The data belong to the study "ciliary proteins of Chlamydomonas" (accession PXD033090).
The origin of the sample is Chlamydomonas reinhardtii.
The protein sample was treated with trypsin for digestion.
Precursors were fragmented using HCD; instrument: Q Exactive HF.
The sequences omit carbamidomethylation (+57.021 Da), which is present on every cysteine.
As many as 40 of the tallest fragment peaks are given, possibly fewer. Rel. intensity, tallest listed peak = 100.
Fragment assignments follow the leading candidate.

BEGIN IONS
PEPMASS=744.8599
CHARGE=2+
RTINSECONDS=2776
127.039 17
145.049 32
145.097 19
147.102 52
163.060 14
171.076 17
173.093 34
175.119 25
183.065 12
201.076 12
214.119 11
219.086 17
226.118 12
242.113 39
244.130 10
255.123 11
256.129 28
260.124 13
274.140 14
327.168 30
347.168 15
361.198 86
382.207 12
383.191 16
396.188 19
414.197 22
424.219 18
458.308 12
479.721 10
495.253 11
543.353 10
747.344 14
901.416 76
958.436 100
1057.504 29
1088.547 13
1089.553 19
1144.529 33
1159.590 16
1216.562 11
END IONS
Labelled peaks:
| m/z | ion |
|---|---|
| 175.119 | y1 +R |
| 361.198 | y2 +W |
| 747.344 | y6 |
| 901.416 | y8 +PG |
| 958.436 | y9 +G |
| 479.721 | y9 2+ |
| 1057.504 | y10 +V |
| 1144.529 | y11 +S |
| 173.093 | b2 +TA |
| 274.140 | b3 +T |
| 256.129 | b3-H2O |
| 327.168 | b4-H2O |
| 414.197 | b5-H2O |
| 145.097 | a2 |
| 226.118 | int ATA-H2O |
| 242.113 | int GPS |
| 244.130 | int ATA |
| 260.124 | int TAS |
Suggested sequence: TATASVGPGPSSDWR
Confidence: secure
Next best: none close
Chemical formula: C63H97N19O23
Monoisotopic mass: 1487.7005 Da
Matched intensity: 62%
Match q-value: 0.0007
From protein: Uncharacterized protein (CHLRE_07g354850v5, A0A2K3DLM1)
Protein positions: 678-692
Protein's organism: Chlamydomonas reinhardtii
Neutral mass: 1487.705 Da
Stretches of unproven order: T1-A2, P8-G9, P10-D13